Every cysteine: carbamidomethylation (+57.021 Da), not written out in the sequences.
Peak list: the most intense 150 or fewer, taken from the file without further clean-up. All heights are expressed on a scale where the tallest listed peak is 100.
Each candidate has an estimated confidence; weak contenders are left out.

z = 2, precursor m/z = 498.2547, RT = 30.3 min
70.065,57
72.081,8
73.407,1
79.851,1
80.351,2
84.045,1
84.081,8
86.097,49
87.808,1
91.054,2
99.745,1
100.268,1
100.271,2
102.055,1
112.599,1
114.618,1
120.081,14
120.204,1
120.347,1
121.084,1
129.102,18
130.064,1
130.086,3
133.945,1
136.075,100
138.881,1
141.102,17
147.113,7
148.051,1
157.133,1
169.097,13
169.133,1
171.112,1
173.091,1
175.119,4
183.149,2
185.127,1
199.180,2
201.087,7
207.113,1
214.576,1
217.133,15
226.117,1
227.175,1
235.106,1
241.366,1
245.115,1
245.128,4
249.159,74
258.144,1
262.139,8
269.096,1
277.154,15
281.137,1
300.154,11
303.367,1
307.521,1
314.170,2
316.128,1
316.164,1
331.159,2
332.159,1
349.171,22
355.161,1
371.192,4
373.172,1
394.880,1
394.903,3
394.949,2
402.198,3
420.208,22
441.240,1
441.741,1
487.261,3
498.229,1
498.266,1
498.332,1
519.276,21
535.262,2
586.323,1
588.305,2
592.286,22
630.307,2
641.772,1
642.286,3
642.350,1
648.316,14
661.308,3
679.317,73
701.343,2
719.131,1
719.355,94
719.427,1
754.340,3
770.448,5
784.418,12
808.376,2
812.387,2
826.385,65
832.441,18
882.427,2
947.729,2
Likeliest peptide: YLAEVASDK 99%
Modified residues: none
Precursor mass error: -2.3 ppm
Explained intensity: 58%
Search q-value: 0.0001
From protein: 14-3-3 protein, putative (G4LUI7)
Location: 139-147
Taxon: Schistosoma mansoni
Precursor neutral mass: 994.495 Da
Stretches of unproven order: none
Peak identities:
V immonium 72.081
E-18 immonium 84.045
K-17 immonium 84.081
L/I immonium 86.097
E immonium 102.055
y1-18 129.102
y1-17 130.086
Y immonium 136.075
y1 147.113
int(LA-28) 157.133
int(VA) 171.112
int(AE-28) 173.091
int(LA) 185.127
int(AE) 201.087
y2-17 245.115
a2 249.159
int(VAS) 258.144
y2 262.139
b2 277.154
int(AEV) 300.154
int(LAE) 314.170
y3-18 331.159
y3 349.171
int(AEVA) 371.192
int(VASD) 373.172
y4-18 402.198
y4 420.208
y5 519.276
y6-18 630.307
y6 648.316
y7-18 701.343
y7 719.355
y8 832.441

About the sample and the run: The sample was obtained from Schistosoma mansoni. Reanalysis of shotgun proteomics data from dissected esophageal fragments of adult Schistosoma mansoni worms, aimed at characterising esophageal gland proteins (such as MEG proteins) as potential vaccine antigens. The original design compared esophageal fragments with the posterior male body as a reference proteome. Dissected worm fragments were sonicated, denatured with RapiGest, reduced, alkylated and trypsin-digested; 700 ng of peptides per run were separated over a 90 min gradient on a Q Exactive HF in positive mode with Top16 DDA. Sample details: material: esophageal fragment of adult worm; time: adult, 45 days after mouse infection. Enzymatic digestion was performed using trypsin. The mass spectrometer was Q Exactive HF.